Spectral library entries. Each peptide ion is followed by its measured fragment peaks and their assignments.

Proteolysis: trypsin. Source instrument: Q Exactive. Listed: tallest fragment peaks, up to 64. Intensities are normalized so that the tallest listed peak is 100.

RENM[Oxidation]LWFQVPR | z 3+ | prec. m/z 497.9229
104.0527 : 4 [imm. M]
110.0715 : 7
120.0810 : 55 [imm. F]
129.1024 : 18
130.0654 : 8
130.0864 : 9
132.0811 : 5
136.0758 : 20
147.1128 : 12
158.0927 : 3 [y1-NH3+]
159.0918 : 55 [imm. W]
175.1191 : 15 [y1+]
183.1493 : 53
185.1650 : 12
187.0869 : 8
198.6660 : 14
201.1237 : 6
211.1441 : 29
217.1372 : 3
226.1190 : 9
228.1218 : 6
235.1086 : 8
255.1453 : 20 [y2-NH3+]
258.1456 : 9
272.1722 : 15 [y2+]
274.1194 : 9 [b4++]
276.1353 : 8 [int. FQ]
276.1536 : 10
293.1132 : 5
330.1822 : 8
371.2410 : 11 [y3+]
391.8010 : 3
391.8374 : 6
398.1724 : 6
400.1938 : 33 [b3+]
439.2178 : 12
455.2372 : 13
481.2904 : 4 [y4-H2O+]
482.2732 : 9 [y4-NH3+]
483.2308 : 7 [b4-CH4SO+]
527.2136 : 4
537.3247 : 9
547.2294 : 56 [b4+]
568.3202 : 17
586.2883 : 12
596.3165 : 9 [b5-CH4SO+]
632.3188 : 49 [a5+]
646.3673 : 100 [y5+]
651.3469 : 7
652.3496 : 20
655.3107 : 7
660.3146 : 47 [b5+]
673.3193 : 34
750.4188 : 5
751.4181 : 25
754.4004 : 19
782.3596 : 46
782.3966 : 11 [b6-CH4SO+]
786.4044 : 60
812.4270 : 4
818.3978 : 7 [a6+]
832.4461 : 33 [y6+]
846.3932 : 8 [b6+]
899.4884 : 32
Match confidence: very high

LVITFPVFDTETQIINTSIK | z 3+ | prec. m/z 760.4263
157.1324 : 25
169.1333 : 31
185.1283 : 28
185.1653 : 73 [a2+]
197.1289 : 39
201.0876 : 11
213.1603 : 61 [b2+]
215.1390 : 11
221.1288 : 37
233.1655 : 13
242.1497 : 11
245.1283 : 13
246.0916 : 10
257.1250 : 9
269.0922 : 11
286.1398 : 10
343.1981 : 10 [int. TQI]
374.2409 : 10
385.8102 : 48
391.1953 : 10
399.2236 : 10
443.2671 : 29
448.2767 : 10 [y4+]
459.2247 : 55 [int. PVFD]
461.2771 : 10 [int. VITF]
462.2323 : 10
533.2688 : 30
556.3474 : 13 [b5-H2O+]
562.3203 : 51 [y5+]
591.2614 : 10
661.3264 : 21
675.4043 : 100 [y6+]
687.3875 : 35
774.4055 : 10
779.3712 : 12
787.3716 : 23
788.4842 : 48 [y7+]
840.9166 : 10
878.4366 : 17
888.4532 : 31
916.5513 : 25 [y8+]
942.4870 : 30
950.4364 : 60
1008.4879 : 15
1017.6012 : 48 [y9+]
1018.4913 : 10
1021.4762 : 65
1029.4706 : 12
1057.4573 : 12
1088.5352 : 31
1136.5005 : 49
1142.5454 : 12
1146.6416 : 11 [y10+]
1159.5697 : 36
1207.5413 : 43
1336.5786 : 47
1362.7051 : 16 [y12+]
1407.6228 : 23
1510.7764 : 16
1539.5796 : 11
1543.1056 : 40
1543.3635 : 41
1608.8560 : 11 [y14+]
2240.3135 : 13
Match confidence: very high

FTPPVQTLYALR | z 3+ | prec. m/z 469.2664
101.0712 : 13 [imm. Q]
120.0811 : 50 [imm. F]
129.1027 : 43
130.0865 : 4
132.1021 : 49
136.0761 : 23 [imm. Y]
147.1129 : 7
169.0974 : 5
169.1336 : 37 [int. PV-CO]
173.1286 : 8
175.1194 : 22 [y1+]
176.1073 : 34
187.1442 : 4
197.1290 : 31 [int. PV]
201.1233 : 7
209.0921 : 11
221.1291 : 20 [a2+]
226.1192 : 21
231.1708 : 9
235.1077 : 9 [int. YA]
244.1294 : 6
249.1239 : 7 [b2+]
260.1963 : 5
284.1246 : 14
294.1818 : 24 [int. PPV]
296.1972 : 9
315.1768 : 4
325.2230 : 4
359.2396 : 23 [y3+]
369.2153 : 5
386.7352 : 5
386.7764 : 12
386.8037 : 4
397.2091 : 32
422.2411 : 6 [int. PPVQ]
424.2927 : 17
443.2281 : 5 [b4+]
460.3132 : 6
482.2993 : 6
505.2771 : 28 [y4-NH3+]
510.2933 : 23
522.3041 : 100 [y4+]
523.3580 : 5
527.2484 : 4
579.3387 : 16 [y10++]
590.3615 : 5
618.3634 : 4 [y5-NH3+]
635.3865 : 19 [y5+]
640.3298 : 5
670.3520 : 4 [b6+]
736.4337 : 58 [y6+]
753.4102 : 18
824.4575 : 31
834.5107 : 6
846.4847 : 6 [y7-H2O+]
847.4772 : 7 [y7-NH3+]
864.4937 : 10 [y7+]
881.5122 : 7
933.5768 : 15
946.5522 : 4
963.5575 : 6 [y8+]
980.5809 : 10
1061.6187 : 6
1077.2683 : 4
Match confidence: very high